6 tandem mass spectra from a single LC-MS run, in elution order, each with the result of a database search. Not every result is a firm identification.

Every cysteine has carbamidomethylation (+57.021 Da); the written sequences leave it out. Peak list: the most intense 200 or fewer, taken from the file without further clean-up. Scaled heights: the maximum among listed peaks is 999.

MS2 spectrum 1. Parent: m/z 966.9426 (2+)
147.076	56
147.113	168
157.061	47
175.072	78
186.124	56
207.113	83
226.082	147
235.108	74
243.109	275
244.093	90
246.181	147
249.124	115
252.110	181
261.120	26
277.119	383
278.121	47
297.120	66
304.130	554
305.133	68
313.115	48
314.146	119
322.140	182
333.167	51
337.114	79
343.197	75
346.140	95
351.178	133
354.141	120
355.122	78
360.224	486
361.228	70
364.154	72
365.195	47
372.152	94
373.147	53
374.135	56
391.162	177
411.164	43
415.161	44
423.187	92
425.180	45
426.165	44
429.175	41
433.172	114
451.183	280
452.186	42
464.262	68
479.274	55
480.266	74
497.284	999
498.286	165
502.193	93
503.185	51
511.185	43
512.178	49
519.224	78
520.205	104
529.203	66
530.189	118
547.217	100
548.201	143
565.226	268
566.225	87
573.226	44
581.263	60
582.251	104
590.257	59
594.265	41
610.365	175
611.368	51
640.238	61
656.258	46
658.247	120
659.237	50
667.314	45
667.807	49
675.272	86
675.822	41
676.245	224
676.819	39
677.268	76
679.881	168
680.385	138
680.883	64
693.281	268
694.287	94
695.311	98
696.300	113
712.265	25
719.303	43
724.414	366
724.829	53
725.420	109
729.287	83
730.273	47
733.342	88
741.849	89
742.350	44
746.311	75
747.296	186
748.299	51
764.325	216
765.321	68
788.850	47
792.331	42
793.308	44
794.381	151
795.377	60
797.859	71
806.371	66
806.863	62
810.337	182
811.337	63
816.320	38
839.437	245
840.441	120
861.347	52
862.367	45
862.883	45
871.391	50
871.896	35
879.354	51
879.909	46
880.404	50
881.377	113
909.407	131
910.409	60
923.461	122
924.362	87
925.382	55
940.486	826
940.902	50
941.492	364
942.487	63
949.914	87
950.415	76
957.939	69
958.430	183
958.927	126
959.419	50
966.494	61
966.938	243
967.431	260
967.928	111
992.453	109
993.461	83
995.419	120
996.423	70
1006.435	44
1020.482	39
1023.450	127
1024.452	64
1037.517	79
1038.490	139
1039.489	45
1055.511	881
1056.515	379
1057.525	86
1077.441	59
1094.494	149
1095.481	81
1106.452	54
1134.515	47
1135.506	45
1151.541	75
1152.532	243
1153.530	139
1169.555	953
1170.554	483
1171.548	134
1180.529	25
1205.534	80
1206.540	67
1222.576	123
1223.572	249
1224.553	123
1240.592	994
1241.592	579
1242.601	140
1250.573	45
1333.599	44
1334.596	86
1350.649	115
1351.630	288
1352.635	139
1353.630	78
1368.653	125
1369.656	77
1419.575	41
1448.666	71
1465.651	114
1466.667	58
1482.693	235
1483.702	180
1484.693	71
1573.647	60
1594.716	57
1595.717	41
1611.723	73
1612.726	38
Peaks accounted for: 147.113 -> y1, 246.181 -> y2, 360.224 -> y3, 497.284 -> y4, 610.365 -> y5, 724.414 -> y6, 839.437 -> y7, 940.486 -> y8, 1055.511 -> y9, 1169.555 -> y10, 1240.592 -> y11, 1368.653 -> y12, 1482.693 -> y13, 741.849 -> y13++, 1611.723 -> y14, 806.371 -> y14++, 879.909 -> y15++, 175.072 -> b2, 322.140 -> b3, 451.183 -> b4, 565.226 -> b5, 693.281 -> b6, 764.325 -> b7, 1573.647 -> b14, 343.197 -> y3-NH3, 479.274 -> y4-H2O, 923.461 -> y8-NH3, 1038.490 -> y9-NH3, 1151.541 -> y10-H2O, 1152.532 -> y10-NH3, 1222.576 -> y11-H2O, 1223.572 -> y11-NH3, 1350.649 -> y12-H2O, 1351.630 -> y12-NH3, 675.822 -> y12-H2O++, 733.342 -> y13-NH3++, 1594.716 -> y14-NH3, 797.859 -> y14-NH3++, 871.391 -> y15-NH3++, 157.061 -> b2-H2O, 304.130 -> b3-H2O, 433.172 -> b4-H2O, 547.217 -> b5-H2O, 548.201 -> b5-NH3, 675.272 -> b6-H2O, 746.311 -> b7-H2O, 747.296 -> b7-NH3, 1419.575 -> b13-NH3, 147.076 -> a2, 423.187 -> a4, 957.939 -> precursor-H2O++, 958.430 -> precursor-NH3++, 966.938 -> precursor++, 207.113 -> SF-CO internal, 226.082 -> EN-H2O internal, 235.108 -> SF internal, 243.109 -> NQ internal, 244.093 -> EN internal, 249.124 -> FE-CO internal, 252.110 -> HN internal, 277.119 -> FE internal, 314.146 -> NQA internal, 351.178 -> HNV internal, 354.141 -> ENQ-H2O internal, 365.195 -> NIH internal, 372.152 -> ENQ internal, 391.162 -> FEN internal, 429.175 -> QANN(+0.98) internal, 464.262 -> IHNV internal, 519.224 -> FENQ internal, 278.121 -> FE internal M+1, 305.133 -> b3-H2O M+1, 361.228 -> y3 M+1, 452.186 -> b4 M+1, 498.286 -> y4 M+1, 566.225 -> b5 M+1, 611.368 -> y5 M+1, 694.287 -> b6 M+1, 725.420 -> y6 M+1, 742.350 -> y13++ M+1, 748.299 -> b7-NH3 M+1, 840.441 -> y7 M+1, 871.896 -> y15-NH3++ M+1, 880.404 -> y15++ M+1, 941.492 -> y8 M+1, 942.487 -> y8 M+2, 958.927 -> precursor-NH3++ M+1, 967.431 -> precursor++ M+1, 967.928 -> precursor++ M+2, 1039.489 -> y9-NH3 M+1, 1056.515 -> y9 M+1, 1057.525 -> y9 M+2, 1153.530 -> y10-NH3 M+1, 1170.554 -> y10 M+1, 1171.548 -> y10 M+2, 1241.592 -> y11 M+1, 1242.601 -> y11 M+2, 1352.635 -> y12-NH3 M+1, 1353.630 -> y12-NH3 M+2, 1369.656 -> y12 M+1, 1483.702 -> y13 M+1, 1484.693 -> y13 M+2, 1595.717 -> y14-NH3 M+1, 1612.726 -> y14 M+1
Shortlist:
* SSFENQANN(+0.98)TDNIHNVK [0.99]

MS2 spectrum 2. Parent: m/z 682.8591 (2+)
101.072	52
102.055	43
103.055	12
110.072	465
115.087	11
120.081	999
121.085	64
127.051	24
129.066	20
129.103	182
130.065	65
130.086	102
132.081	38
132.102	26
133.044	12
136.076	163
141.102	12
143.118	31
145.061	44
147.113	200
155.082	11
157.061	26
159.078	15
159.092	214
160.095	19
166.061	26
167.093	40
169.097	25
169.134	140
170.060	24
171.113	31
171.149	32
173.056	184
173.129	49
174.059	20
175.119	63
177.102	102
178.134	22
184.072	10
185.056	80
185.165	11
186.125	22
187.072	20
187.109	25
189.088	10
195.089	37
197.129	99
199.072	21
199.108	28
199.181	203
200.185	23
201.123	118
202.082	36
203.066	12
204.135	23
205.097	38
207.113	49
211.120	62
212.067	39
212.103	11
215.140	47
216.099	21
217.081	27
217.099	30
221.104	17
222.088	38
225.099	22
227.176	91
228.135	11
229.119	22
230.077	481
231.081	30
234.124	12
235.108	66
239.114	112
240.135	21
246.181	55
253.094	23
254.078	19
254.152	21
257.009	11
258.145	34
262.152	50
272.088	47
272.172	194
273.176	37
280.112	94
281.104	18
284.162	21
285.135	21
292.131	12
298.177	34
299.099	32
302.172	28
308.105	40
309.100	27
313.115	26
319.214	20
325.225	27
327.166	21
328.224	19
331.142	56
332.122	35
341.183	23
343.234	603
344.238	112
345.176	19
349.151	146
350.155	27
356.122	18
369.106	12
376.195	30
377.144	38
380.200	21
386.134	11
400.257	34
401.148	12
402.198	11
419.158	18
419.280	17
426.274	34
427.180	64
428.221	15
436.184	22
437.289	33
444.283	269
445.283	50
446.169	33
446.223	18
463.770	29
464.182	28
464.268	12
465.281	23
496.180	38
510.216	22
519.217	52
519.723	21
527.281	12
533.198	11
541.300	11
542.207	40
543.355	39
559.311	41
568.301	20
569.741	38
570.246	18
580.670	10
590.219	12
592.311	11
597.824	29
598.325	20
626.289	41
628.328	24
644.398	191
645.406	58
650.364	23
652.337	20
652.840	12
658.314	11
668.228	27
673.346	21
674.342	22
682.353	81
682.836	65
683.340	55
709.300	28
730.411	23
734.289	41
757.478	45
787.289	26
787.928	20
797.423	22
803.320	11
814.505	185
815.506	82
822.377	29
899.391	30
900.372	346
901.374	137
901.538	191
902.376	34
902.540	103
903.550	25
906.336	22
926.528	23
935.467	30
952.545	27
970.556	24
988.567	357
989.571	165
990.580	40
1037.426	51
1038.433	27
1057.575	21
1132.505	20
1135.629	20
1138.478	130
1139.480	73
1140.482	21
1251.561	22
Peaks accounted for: 147.113 -> y1, 246.181 -> y2, 343.234 -> y3, 444.283 -> y4, 543.355 -> y5, 644.398 -> y6, 757.478 -> y7, 814.505 -> y8, 901.538 -> y9, 988.567 -> y10, 1135.629 -> y11, 173.056 -> b2, 230.077 -> b3, 377.144 -> b4, 464.182 -> b5, 129.103 -> y1-H2O, 130.086 -> y1-NH3, 325.225 -> y3-H2O, 426.274 -> y4-H2O, 970.556 -> y10-H2O, 212.067 -> b3-H2O, 446.169 -> b5-H2O, 533.198 -> b6-H2O, 590.219 -> b7-H2O, 145.061 -> a2, 202.082 -> a3, 349.151 -> a4, 436.184 -> a5, 674.342 -> precursor-NH3++, 143.118 -> GI-CO internal, 169.134 -> PV-CO internal, 171.113 -> GI internal, 173.129 -> TV-CO internal, 177.102 -> GF-CO internal, 197.129 -> PV internal, 199.108 -> TP internal, 201.123 -> TV internal, 205.097 -> GF internal, 207.113 -> FS-CO internal, 215.140 -> IT internal, 217.099 -> FS-H2O internal, 235.108 -> FS internal, 240.135 -> SGI-H2O internal, 258.145 -> SGI internal, 284.162 -> TVT-H2O internal, 292.131 -> GFS internal, 298.177 -> VTP internal, 302.172 -> TVT internal, 345.176 -> SSGI internal, 120.081 -> Imm-F, 121.085 -> Imm-F M+1, 174.059 -> b2 M+1, 231.081 -> b3 M+1, 344.238 -> y3 M+1, 350.155 -> a4 M+1, 445.283 -> y4 M+1, 645.406 -> y6 M+1, 815.506 -> y8 M+1, 902.540 -> y9 M+1, 903.550 -> y9 M+2, 989.571 -> y10 M+1, 990.580 -> y10 M+2
Shortlist:
* DGGFSSGITVTPVK [0.99]

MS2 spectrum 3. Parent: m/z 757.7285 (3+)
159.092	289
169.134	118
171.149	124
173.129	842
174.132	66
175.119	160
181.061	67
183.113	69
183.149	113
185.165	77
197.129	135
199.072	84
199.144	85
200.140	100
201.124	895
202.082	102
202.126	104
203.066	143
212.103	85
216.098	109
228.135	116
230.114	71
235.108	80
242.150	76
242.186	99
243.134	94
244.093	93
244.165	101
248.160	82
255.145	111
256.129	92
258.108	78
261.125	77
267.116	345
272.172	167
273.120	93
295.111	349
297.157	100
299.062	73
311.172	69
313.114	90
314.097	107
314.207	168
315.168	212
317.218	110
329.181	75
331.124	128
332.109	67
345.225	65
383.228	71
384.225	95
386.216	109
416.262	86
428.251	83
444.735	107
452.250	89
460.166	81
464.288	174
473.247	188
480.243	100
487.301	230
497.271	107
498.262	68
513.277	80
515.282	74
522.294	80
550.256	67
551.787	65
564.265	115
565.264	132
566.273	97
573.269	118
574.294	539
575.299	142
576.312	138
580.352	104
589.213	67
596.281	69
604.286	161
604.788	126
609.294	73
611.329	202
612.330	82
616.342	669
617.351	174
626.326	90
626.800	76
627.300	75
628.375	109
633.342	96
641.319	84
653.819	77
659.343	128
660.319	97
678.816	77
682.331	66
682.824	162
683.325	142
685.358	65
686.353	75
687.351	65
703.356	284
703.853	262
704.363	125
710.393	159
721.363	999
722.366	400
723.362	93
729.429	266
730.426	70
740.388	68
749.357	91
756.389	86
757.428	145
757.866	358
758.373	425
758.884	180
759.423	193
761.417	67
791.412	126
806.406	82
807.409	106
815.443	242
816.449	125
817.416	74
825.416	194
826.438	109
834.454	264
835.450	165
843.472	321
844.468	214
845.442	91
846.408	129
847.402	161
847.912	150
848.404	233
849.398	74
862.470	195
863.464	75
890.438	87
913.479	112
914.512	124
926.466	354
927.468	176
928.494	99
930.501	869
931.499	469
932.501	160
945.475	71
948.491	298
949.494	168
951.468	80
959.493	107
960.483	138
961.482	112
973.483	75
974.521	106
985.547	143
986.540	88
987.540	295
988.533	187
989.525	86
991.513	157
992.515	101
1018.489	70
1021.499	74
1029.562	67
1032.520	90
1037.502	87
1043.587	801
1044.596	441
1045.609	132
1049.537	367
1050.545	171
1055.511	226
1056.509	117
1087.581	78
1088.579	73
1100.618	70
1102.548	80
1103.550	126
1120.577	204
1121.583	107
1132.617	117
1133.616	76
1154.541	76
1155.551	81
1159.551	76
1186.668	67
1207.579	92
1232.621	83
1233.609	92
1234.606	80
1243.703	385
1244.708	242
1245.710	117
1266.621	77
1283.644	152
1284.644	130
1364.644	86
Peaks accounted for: 175.119 -> y1, 272.172 -> y2, 386.216 -> y3, 473.247 -> y4, 574.294 -> y5, 721.363 -> y6, 834.454 -> y7, 948.491 -> y8, 1049.537 -> y9, 1120.577 -> y10, 1283.644 -> y11, 740.388 -> y13++, 295.111 -> b2, 633.342 -> b5, 791.412 -> b7, 444.735 -> b8++, 987.540 -> b9, 255.145 -> y2-NH3, 703.356 -> y6-H2O, 817.416 -> y7-NH3, 1032.520 -> y9-NH3, 1103.550 -> y10-NH3, 551.787 -> y10-H2O++, 1266.621 -> y11-NH3, 267.116 -> a2, 256.129 -> PGT internal, 311.172 -> TNL-H2O internal, 329.181 -> TNL internal, 384.225 -> KPGT internal, 452.250 -> PGTPV internal, 575.299 -> y5 M+1, 704.363 -> y6-H2O M+1, 722.366 -> y6 M+1, 835.450 -> y7 M+1, 949.494 -> y8 M+1, 1050.545 -> y9 M+1, 1121.583 -> y10 M+1, 1284.644 -> y11 M+1
Shortlist:
* MYIKPGTPVYATNLFTSNPR isolated at M+1 [0.99]

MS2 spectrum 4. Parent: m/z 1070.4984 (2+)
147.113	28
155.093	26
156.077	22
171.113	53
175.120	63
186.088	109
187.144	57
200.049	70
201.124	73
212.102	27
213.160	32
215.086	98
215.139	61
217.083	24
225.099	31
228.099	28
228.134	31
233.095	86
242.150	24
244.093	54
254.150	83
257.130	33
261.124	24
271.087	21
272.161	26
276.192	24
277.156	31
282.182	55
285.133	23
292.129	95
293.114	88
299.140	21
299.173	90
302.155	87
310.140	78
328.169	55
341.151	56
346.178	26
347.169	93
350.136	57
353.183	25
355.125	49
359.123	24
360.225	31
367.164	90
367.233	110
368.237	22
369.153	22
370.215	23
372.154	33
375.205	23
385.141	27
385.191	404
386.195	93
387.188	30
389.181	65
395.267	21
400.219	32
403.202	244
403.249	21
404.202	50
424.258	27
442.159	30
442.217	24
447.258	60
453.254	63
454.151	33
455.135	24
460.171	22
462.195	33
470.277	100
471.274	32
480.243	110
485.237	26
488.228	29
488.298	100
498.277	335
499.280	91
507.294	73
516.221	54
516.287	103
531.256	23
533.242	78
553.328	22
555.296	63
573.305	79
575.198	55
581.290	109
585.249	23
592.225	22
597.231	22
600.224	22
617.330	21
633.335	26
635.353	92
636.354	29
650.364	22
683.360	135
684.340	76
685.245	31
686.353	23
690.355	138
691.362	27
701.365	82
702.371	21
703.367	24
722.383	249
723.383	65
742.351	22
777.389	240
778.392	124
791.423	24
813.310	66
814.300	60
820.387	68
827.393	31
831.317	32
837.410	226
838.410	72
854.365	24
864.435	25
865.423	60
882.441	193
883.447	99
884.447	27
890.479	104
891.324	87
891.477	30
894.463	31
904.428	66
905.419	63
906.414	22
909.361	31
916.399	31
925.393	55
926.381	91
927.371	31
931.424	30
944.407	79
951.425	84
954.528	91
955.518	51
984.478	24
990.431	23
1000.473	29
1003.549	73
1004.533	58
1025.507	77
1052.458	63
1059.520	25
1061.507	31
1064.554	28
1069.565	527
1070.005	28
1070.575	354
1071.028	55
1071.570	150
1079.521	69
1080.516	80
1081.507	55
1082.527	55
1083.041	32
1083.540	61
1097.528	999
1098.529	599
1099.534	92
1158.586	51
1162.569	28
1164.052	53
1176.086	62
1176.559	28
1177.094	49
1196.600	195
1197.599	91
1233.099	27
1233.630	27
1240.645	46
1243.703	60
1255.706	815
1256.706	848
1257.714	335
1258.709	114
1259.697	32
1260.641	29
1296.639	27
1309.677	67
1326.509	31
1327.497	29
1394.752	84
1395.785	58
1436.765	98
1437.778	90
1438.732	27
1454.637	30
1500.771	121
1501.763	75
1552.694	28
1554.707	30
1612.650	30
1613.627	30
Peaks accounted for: 147.113 -> y1, 360.225 -> y3, 507.294 -> y4, 635.353 -> y6, 722.383 -> y7, 837.410 -> y8, 1000.473 -> y9, 1097.528 -> y10, 1196.600 -> y11, 1309.677 -> y12, 217.083 -> b2, 460.171 -> b5, 575.198 -> b6, 831.317 -> b8, 944.407 -> b9, 820.387 -> y8-NH3, 1079.521 -> y10-H2O, 1080.516 -> y10-NH3, 442.159 -> b5-H2O, 685.245 -> b7-H2O, 813.310 -> b8-H2O, 814.300 -> b8-NH3, 926.381 -> b9-H2O, 927.371 -> b9-NH3, 916.399 -> a9, 1061.507 -> precursor-H2O++, 244.093 -> EGG internal, 359.123 -> GGED internal, 372.154 -> DQQ internal, 485.237 -> DQQL internal, 636.354 -> y6 M+1, 723.383 -> y7 M+1, 838.410 -> y8 M+1, 1098.529 -> y10 M+1, 1099.534 -> y10 M+2, 1197.599 -> y11 M+1
Shortlist:
* SEGGEDQQLVPYN(+0.98)SGAFNVK [0.90]

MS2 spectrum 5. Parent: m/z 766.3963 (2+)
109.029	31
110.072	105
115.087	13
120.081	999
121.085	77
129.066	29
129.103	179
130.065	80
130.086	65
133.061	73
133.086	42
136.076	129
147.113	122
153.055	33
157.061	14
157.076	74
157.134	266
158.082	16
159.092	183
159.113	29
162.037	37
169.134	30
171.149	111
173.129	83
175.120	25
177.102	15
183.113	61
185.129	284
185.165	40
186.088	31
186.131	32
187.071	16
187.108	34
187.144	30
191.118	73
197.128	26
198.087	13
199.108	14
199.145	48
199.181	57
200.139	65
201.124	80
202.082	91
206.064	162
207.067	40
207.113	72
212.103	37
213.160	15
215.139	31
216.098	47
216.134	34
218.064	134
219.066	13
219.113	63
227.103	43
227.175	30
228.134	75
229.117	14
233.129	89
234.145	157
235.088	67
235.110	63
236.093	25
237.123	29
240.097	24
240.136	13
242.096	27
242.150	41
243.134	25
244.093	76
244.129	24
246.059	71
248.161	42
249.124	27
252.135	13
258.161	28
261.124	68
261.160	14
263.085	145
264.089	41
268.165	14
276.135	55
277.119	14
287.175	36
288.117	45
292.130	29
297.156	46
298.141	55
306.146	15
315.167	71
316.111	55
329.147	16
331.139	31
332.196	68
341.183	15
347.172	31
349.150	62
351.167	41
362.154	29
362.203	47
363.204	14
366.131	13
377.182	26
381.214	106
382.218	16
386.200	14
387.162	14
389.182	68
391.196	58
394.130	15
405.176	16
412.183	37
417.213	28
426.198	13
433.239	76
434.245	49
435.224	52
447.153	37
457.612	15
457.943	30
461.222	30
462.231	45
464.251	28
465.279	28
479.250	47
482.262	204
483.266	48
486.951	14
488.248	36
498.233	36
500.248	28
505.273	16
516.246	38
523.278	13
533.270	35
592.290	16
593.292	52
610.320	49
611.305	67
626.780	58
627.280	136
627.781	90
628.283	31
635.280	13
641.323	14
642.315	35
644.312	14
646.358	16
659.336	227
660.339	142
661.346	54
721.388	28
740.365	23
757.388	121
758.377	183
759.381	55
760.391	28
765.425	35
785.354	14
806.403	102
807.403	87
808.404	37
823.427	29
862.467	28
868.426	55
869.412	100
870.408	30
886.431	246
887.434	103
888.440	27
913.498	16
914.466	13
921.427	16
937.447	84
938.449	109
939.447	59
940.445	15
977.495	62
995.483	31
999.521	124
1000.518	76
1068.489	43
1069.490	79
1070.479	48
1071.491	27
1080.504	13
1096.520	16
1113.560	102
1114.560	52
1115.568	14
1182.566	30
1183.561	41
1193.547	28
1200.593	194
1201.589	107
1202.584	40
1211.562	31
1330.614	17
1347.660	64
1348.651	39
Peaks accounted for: 147.113 -> y1, 234.145 -> y2, 381.214 -> y3, 482.262 -> y4, 611.305 -> y5, 758.377 -> y6, 886.431 -> y7, 999.521 -> y8, 1113.560 -> y9, 1200.593 -> y10, 1347.660 -> y11, 185.129 -> b2, 332.196 -> b3, 533.270 -> b5, 646.358 -> b6, 129.103 -> y1-H2O, 130.086 -> y1-NH3, 216.134 -> y2-H2O, 363.204 -> y3-H2O, 464.251 -> y4-H2O, 593.292 -> y5-H2O, 740.365 -> y6-H2O, 868.426 -> y7-H2O, 869.412 -> y7-NH3, 1183.561 -> y10-NH3, 592.290 -> y10-NH3++, 516.246 -> b5-NH3, 157.134 -> a2, 757.388 -> precursor-H2O++, 191.118 -> AF-CO internal, 200.139 -> NL-CO internal, 202.082 -> SN internal, 207.113 -> FS-CO internal, 219.113 -> AF internal, 228.134 -> NL internal, 235.110 -> FS internal, 242.150 -> LQ internal, 249.124 -> TF internal, 276.135 -> QF internal, 277.119 -> FQ(+0.98) internal, 297.156 -> SNL-H2O internal, 306.146 -> AFS internal, 315.167 -> SNL internal, 331.139 -> FSN-H2O internal, 349.150 -> FSN internal, 405.176 -> QFQ(+0.98) internal, 120.081 -> Imm-F, 121.085 -> Imm-F M+1, 186.131 -> b2 M+1, 382.218 -> y3 M+1, 483.266 -> y4 M+1, 759.381 -> y6 M+1, 760.391 -> y6 M+2, 887.434 -> y7 M+1, 888.440 -> y7 M+2, 1000.518 -> y8 M+1, 1114.560 -> y9 M+1, 1115.568 -> y9 M+2, 1201.589 -> y10 M+1, 1202.584 -> y10 M+2
Shortlist:
* LAFSNLQFQ(+0.98)TFSK [0.65]
* LAFSNLQ(+0.98)FQTFSK [0.30]
The peaks do not settle the modification site.

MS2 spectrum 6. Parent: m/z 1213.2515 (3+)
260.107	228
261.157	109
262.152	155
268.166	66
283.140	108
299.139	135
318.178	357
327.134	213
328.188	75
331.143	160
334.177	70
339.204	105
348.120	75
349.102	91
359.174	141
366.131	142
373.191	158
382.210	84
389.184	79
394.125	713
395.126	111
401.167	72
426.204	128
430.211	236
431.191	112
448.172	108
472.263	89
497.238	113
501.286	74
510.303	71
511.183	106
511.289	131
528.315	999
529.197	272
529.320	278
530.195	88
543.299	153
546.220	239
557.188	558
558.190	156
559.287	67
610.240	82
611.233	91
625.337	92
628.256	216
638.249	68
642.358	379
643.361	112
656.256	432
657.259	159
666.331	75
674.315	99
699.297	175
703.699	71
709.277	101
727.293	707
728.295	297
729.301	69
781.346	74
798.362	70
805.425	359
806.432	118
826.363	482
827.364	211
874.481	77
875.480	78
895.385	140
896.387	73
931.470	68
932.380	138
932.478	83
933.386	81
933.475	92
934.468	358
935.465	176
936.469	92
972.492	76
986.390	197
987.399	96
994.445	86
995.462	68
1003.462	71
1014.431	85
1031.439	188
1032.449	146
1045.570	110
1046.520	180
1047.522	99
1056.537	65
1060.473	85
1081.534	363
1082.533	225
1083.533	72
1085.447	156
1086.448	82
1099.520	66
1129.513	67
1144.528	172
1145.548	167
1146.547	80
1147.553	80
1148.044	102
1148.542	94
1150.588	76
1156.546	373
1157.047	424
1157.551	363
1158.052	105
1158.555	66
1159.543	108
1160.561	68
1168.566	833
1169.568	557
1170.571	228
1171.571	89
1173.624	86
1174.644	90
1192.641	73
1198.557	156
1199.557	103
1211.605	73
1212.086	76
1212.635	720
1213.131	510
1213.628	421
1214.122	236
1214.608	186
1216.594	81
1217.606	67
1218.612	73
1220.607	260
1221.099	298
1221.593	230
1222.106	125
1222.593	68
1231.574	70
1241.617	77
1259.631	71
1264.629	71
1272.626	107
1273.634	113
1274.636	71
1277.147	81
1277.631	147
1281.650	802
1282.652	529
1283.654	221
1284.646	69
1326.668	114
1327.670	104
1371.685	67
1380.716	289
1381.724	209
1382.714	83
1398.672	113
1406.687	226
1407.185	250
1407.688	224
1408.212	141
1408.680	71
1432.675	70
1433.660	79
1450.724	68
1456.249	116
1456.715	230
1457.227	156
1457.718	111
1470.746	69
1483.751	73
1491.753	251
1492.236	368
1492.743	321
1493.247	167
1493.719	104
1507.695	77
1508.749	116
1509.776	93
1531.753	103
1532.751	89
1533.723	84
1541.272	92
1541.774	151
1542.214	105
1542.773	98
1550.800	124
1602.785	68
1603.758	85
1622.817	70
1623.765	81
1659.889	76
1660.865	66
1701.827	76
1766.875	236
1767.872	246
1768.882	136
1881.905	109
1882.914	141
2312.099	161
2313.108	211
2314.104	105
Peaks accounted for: 261.157 -> y2, 318.178 -> y3, 528.315 -> y5, 642.358 -> y6, 805.425 -> y7, 934.468 -> y8, 1081.534 -> y9, 1168.566 -> y10, 1281.650 -> y11, 1380.716 -> y12, 1622.817 -> y14, 1766.875 -> y16, 1881.905 -> y17, 2312.099 -> y21, 1156.546 -> y21++, 1220.607 -> y22++, 1277.147 -> y23++, 1326.668 -> y24++, 1406.687 -> y25++, 1491.753 -> y27++, 1541.272 -> y28++, 394.125 -> b3, 557.188 -> b4, 656.256 -> b5, 727.293 -> b6, 826.363 -> b7, 986.390 -> b8, 1198.557 -> b10, 1129.513 -> b20++, 511.289 -> y5-NH3, 625.337 -> y6-NH3, 1264.629 -> y11-NH3, 1099.520 -> y20-NH3++, 638.249 -> b5-H2O, 709.277 -> b6-H2O, 366.131 -> a3, 529.197 -> a4, 699.297 -> a6, 260.107 -> VC internal, 268.166 -> PIG internal, 299.139 -> YY-CO internal, 327.134 -> YY internal, 331.143 -> AVC internal, 334.177 -> YVA internal, 359.174 -> VCV internal, 373.191 -> CVL internal, 382.210 -> NPIG internal, 426.204 -> YYV internal, 430.211 -> VAVC internal, 431.191 -> PGFE internal, 472.263 -> VCVL internal, 497.238 -> YYVA internal, 501.286 -> CVLK internal, 546.220 -> PGFEN(+0.98) internal, 395.126 -> b3 M+1, 529.320 -> y5 M+1, 530.195 -> a4 M+1, 558.190 -> b4 M+1, 643.361 -> y6 M+1, 657.259 -> b5 M+1, 728.295 -> b6 M+1, 729.301 -> b6 M+2, 806.432 -> y7 M+1, 827.364 -> b7 M+1, 935.465 -> y8 M+1, 936.469 -> y8 M+2, 987.399 -> b8 M+1, 1082.533 -> y9 M+1, 1083.533 -> y9 M+2, 1157.047 -> y21++ M+1, 1157.551 -> y21++ M+2, 1158.052 -> y21++ M+3, 1169.568 -> y10 M+1, 1170.571 -> y10 M+2, 1171.571 -> y10 M+3, 1199.557 -> b10 M+1, 1221.099 -> y22++ M+1, 1221.593 -> y22++ M+2, 1282.652 -> y11 M+1, 1283.654 -> y11 M+2, 1284.646 -> y11 M+3, 1381.724 -> y12 M+1, 1407.185 -> y25++ M+1, 1407.688 -> y25++ M+2, 1541.774 -> y28++ M+1, 1767.872 -> y16 M+1, 1768.882 -> y16 M+2, 1882.914 -> y17 M+1, 2313.108 -> y21 M+1, 2314.104 -> y21 M+2
Shortlist:
* N(+0.98)DYYVAVCVLKPGFEN(+0.98)GSNQVLSFEYNPIGNK [0.90]

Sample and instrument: Protease: trypsin. Analysis was carried out on Q Exactive.